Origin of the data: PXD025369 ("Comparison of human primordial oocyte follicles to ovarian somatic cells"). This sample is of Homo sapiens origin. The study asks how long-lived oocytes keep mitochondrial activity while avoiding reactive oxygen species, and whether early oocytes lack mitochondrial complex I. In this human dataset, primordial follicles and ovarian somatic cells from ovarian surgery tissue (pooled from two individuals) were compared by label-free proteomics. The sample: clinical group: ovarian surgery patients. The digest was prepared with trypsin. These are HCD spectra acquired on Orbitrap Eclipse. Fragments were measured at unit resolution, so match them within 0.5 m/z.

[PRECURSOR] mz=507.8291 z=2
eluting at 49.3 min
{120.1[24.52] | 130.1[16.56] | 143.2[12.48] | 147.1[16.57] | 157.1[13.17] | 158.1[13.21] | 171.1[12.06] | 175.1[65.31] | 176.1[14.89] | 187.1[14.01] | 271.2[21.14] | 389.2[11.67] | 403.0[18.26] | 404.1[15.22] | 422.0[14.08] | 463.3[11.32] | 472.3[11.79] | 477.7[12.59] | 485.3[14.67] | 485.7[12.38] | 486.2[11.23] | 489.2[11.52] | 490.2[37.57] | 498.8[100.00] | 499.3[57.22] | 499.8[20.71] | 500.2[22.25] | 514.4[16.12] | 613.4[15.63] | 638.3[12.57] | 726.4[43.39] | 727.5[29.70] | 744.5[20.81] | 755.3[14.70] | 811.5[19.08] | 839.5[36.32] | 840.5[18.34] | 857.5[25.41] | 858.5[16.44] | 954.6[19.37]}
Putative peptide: none found